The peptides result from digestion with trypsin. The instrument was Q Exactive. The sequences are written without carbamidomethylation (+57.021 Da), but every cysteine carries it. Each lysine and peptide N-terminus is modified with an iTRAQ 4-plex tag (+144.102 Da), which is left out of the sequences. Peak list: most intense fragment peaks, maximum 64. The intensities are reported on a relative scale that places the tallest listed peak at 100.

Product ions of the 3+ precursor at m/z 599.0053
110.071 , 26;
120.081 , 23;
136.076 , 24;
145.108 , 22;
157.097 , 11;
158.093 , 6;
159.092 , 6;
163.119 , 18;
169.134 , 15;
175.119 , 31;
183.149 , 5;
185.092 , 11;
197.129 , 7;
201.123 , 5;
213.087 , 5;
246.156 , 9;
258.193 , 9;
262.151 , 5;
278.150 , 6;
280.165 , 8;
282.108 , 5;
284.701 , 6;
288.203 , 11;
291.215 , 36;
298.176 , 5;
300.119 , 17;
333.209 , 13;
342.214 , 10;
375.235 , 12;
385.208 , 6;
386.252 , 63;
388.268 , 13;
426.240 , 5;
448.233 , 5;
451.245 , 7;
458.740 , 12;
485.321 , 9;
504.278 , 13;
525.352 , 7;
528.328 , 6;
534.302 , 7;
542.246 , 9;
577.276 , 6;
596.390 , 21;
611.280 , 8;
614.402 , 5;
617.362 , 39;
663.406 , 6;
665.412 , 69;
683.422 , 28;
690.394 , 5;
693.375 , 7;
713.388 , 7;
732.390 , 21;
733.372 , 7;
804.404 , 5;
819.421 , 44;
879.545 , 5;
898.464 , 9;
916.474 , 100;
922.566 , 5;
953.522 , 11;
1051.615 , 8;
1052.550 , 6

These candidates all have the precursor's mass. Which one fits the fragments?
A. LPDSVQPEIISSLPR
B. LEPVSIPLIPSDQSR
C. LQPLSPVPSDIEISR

LQPLSPVPSDIEISR, labeled C. Totals of matched b and y ions: 3 for A, 3 for B and 14 for C.

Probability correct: 0.99
What each peak is: 175.119 y1 | 262.151 y2 | 375.235 y3 | 504.278 y4 | 617.362 y5 | 732.390 y6 | 819.421 y7 | 916.474 y8 | 458.740 y8++ | 258.193 b1 | 386.252 b2 | 596.390 b4 | 683.422 b5 | 879.545 b7 | 158.093 y1-NH3 | 898.464 y8-H2O | 665.412 b5-H2O | 157.097 internal SP-CO | 169.134 internal PV-CO | 185.092 internal SP | 197.129 internal PV | 201.123 internal LS | 280.165 internal PLS-H2O | 282.108 internal PSD-H2O | 298.176 internal PLS | 300.119 internal PSD | 542.246 internal PSDIE | 145.108 intact tag